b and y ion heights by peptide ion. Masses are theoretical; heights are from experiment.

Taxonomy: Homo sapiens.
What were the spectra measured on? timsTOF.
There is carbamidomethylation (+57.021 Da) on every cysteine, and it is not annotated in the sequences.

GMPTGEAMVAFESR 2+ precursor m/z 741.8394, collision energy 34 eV
262.1510(26) <y2>
286.1220(39) <b3>
387.1697(58) <b4>
391.1936(32) <y3>
444.1911(70) <b5>
538.2620(33) <y4>
573.2337(53) <b6>
609.2991(83) <y5>
644.2708(23) <b7>
708.3675(100) <y6>
775.3113(47) <b8>
839.4080(11) <y7>
874.3798(14) <b9>
910.4451(25) <y8>
945.4169(14) <b10>
1039.4877(37) <y9>
1092.4852(21) <b11>
1096.5092(51) <y10>
1197.5569(20) <y11>
1221.5278(18) <b12>
1294.6096(14) <y12>
1308.5599(21) <b13>

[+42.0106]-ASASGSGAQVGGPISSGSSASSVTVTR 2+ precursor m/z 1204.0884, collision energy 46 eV
276.1666(78) <y2>
375.2350(70) <y3>
476.2827(100) <y4>
631.2682(42) <b8>
662.3832(22) <y6>
749.4152(48) <y7>
759.3268(92) <b9>
820.4523(31) <y8>
858.3952(78) <b10>
907.4843(36) <y9>
915.4166(37) <b11>
1051.5378(57) <y11>
1138.5698(28) <y12>
1182.5750(18) <b14>
1225.6019(28) <y13>
1356.6390(23) <b16>
1435.7388(44) <y15>
1492.7601(65) <y16>
1549.7816(35) <y17>

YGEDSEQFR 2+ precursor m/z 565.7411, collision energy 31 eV
221.0921(57) <b2>
322.1874(36) <y2>
350.1347(28) <b3>
450.2459(35) <y3>
465.1616(46) <b4>
552.1936(19) <b5>
579.2885(44) <y4>
666.3206(59) <y5>
681.2362(38) <b6>
781.3475(82) <y6>
809.2948(24) <b7>
910.3901(48) <y7>
967.4116(100) <y8>

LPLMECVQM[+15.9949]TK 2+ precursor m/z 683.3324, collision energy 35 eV
211.1441(100) <b2>
248.1605(44) <y2>
324.2282(25) <b3>
395.1959(33) <y3>
455.2686(27) <b4>
523.2545(56) <y4>
584.3112(37) <b5>
622.3229(79) <y5>
744.3419(26) <b6>
782.3535(50) <y6>
843.4103(36) <b7>
911.3961(62) <y7>
971.4689(29) <b8>
1042.4366(89) <y8>
1118.5043(78) <b9>
1155.5206(35) <y9>
1252.5735(32) <y10>

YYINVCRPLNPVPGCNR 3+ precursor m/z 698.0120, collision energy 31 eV
289.1619(43) <y2>
327.1339(38) <b2>
400.1976(80) <y7++>
440.2180(38) <b3>
485.2342(50) <b7++>
506.2140(29) <y4>
554.2609(36) <b4>
590.3026(37) <b9++>
603.2668(100) <y5>
640.3380(46) <y11++>
647.3240(23) <b10++>
653.3293(31) <b5>
695.8505(23) <b11++>
702.3351(45) <y6>
720.3533(39) <y12++>
745.3846(63) <b12++>
769.8876(80) <y13++>
799.3879(49) <y7>
813.3600(29) <b6>
826.9091(40) <y14++>
883.4510(38) <y15++>
902.4371(52) <b15++>
913.4308(33) <y8>
964.9827(23) <y16++>
969.4611(35) <b7>
1123.5677(23) <y10>
1293.6409(34) <b10>

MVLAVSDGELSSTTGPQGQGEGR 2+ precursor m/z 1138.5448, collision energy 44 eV
344.2002(45) <b3>
415.2374(46) <b4>
418.2045(76) <y4>
514.3058(24) <b5>
546.2631(55) <y5>
603.2845(48) <y6>
716.3647(32) <b7>
828.3959(35) <y8>
885.4173(24) <y9>
902.4288(52) <b9>
986.4650(100) <y10>
1015.5129(41) <b10>
1087.5127(35) <y11>
1174.5447(20) <y12>
1261.5768(39) <y13>
1374.6608(21) <y14>

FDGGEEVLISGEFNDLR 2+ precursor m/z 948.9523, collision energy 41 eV
263.1026(81) <b2>
377.1456(65) <b4>
403.2299(51) <y3>
506.1881(25) <b5>
517.2729(41) <y4>
635.2308(31) <b6>
664.3413(79) <y5>
734.2991(70) <b7>
793.3839(19) <y6>
847.3832(100) <b8>
850.4053(47) <y7>
937.4374(23) <y8>
960.4673(47) <b9>
1047.4993(28) <b10>
1050.5215(70) <y9>
1104.5208(17) <b11>
1163.6055(39) <y10>
1262.6740(34) <y11>
1380.6318(50) <b13>
1391.7166(29) <y12>
1609.7017(26) <b15>

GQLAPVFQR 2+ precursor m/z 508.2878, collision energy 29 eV
299.1714(24) <b3>
370.2085(24) <b4>
450.2459(24) <y3>
467.2613(17) <b5>
549.3143(20) <y4>
646.3671(100) <y5>
717.4042(56) <y6>
830.4883(30) <y7>

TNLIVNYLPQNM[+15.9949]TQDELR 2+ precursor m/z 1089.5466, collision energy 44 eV
329.1819(36) <b3>
417.2456(42) <y3>
442.2660(45) <b4>
532.2725(35) <y4>
541.3344(38) <b5>
655.3774(41) <b6>
660.3311(18) <y5>
761.3788(17) <y6>
818.4407(27) <b7>
908.4142(49) <y7>
931.5247(37) <b8>
1022.4572(33) <y8>
1028.5775(33) <b9>
1156.6361(23) <b10>
1247.5685(100) <y10>
1360.6526(39) <y11>
1523.7158(20) <y12>